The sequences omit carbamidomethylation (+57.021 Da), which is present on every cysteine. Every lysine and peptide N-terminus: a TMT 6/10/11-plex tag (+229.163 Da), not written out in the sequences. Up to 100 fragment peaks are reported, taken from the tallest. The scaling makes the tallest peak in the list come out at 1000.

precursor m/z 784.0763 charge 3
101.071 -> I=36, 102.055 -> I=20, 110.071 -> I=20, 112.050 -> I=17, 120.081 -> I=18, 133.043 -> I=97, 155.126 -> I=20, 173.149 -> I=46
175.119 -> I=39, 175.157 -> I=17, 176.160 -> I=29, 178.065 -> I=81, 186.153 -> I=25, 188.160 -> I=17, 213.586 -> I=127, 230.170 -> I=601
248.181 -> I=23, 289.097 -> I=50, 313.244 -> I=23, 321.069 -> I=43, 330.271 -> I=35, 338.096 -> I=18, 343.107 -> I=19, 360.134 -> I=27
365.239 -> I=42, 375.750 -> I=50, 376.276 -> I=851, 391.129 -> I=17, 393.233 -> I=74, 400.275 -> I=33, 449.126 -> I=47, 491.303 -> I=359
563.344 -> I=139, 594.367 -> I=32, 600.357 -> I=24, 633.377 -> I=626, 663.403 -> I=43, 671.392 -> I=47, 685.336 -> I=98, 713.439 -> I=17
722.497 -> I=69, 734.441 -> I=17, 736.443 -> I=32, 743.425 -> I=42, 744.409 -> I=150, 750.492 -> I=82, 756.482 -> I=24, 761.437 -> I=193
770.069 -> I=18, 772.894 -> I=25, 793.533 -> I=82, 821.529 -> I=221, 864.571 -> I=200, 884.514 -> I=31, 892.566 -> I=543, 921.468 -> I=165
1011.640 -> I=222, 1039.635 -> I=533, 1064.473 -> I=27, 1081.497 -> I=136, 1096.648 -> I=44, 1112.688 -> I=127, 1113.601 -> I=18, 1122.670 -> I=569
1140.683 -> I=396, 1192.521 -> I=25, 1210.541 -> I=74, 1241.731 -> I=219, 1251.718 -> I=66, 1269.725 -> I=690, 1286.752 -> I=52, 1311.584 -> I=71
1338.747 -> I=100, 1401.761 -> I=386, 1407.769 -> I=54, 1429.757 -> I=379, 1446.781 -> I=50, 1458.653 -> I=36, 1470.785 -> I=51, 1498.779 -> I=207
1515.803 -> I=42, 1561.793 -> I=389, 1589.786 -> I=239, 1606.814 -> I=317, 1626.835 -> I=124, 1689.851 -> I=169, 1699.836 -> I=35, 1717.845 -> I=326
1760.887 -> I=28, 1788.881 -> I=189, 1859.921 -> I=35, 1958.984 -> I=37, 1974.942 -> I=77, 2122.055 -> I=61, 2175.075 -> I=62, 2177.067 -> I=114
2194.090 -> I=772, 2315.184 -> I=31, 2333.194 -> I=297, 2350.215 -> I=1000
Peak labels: y1 = 376.276; y2 = 491.303; y4 = 633.377; y5 = 761.437; y6 = 921.468; y7 = 1081.497; y8 = 1210.541; y9 = 1311.584; y10 = 1458.653; b1 = 393.233; b2 = 750.492; b2++ = 375.750; b3 = 821.529; b4 = 892.566; b5 = 1039.635; b6 = 1140.683; b7 = 1269.725; b8 = 1429.757; b9 = 1589.786; b10 = 1717.845; b11 = 1788.881; b12 = 1859.921; b13 = 1974.942; y5-H2O = 743.425; y5-NH3 = 744.409; y7-NH3 = 1064.473; y8-H2O = 1192.521; b6-H2O = 1122.670; b7-H2O = 1251.718; b10-H2O = 1699.836; a1 = 365.239; a2 = 722.497; a3 = 793.533; a4 = 864.571; a5 = 1011.640; a6 = 1112.688; a7 = 1241.731; a8 = 1401.761; a9 = 1561.793; a10 = 1689.851; a11 = 1760.887; p = 2350.215; int CQ = 289.097; int CC = 321.069; int CQA = 360.134; int TEC = 391.129; int CCQ = 449.126; imm Q = 101.071; imm E = 102.055; imm F = 120.081; imm C(cam) = 133.043; whole tag = 230.170
Candidate peptides:
- YKAAFTECCQAADK (0.99)
PTMs: only the fixed ones
Elemental formula: C94[13C]12H167N22[15N]3O30S2
Calculated monoisotopic mass: 2349.2066 Da
Mass error: +0.2 ppm
Explained intensity: 76%
From protein: Albumin (ALB, P02768)

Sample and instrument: The sample analysed here came from Homo sapiens. Sample details: material: esophageal biopsy; multiplexed: Barrett's esophagus, paired adjacent normal and non-Barrett's control biopsies. Protease: trypsin. Data were collected on Q Exactive HF-X. Multiply charged fragments may be listed at their singly charged m/z, since the data were charge-deconvoluted.